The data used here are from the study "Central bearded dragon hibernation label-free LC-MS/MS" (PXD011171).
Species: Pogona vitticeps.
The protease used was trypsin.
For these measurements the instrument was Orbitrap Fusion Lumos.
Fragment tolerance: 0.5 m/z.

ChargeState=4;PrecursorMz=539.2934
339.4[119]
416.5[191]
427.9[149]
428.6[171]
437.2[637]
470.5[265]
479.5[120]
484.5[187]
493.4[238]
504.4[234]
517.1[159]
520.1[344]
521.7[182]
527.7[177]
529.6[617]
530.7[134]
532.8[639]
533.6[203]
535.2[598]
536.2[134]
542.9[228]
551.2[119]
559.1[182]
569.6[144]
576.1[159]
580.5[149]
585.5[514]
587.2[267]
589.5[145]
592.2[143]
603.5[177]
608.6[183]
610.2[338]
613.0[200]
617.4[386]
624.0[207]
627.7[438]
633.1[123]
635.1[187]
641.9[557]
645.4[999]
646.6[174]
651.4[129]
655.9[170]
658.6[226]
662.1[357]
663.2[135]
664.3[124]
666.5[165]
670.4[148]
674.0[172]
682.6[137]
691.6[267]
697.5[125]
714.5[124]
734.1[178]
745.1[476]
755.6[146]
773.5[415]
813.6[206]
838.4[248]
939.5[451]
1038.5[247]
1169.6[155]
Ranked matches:
- C[Carbamidomethyl]RSAGIKVIMVTGDHPITAK	99%
Formula: C92H160N28O27S2
Matched intensity: 47%
Neutral mass: 2153.144 Da
Peaks accounted for: {"b6": 645.4, "b8²⁺": 437.2, "y5": 529.6, "y12²⁺": 641.9, "y11²⁺": 585.5, "b14²⁺": 745.1, "y9": 939.5, "b7": 773.5, "y10²⁺": 520.1, "y13²⁺": 691.6, "y9²⁺": 470.5, "y8": 838.4, "y10": 1038.5, "b9²⁺": 493.4, "b15²⁺": 813.6, "b11²⁺": 608.6, "b10²⁺": 559.1, "b6 isotope": 646.6, "y6": 666.5, "y11": 1169.6, "y14²⁺": 755.6, "y5 isotope": 530.7}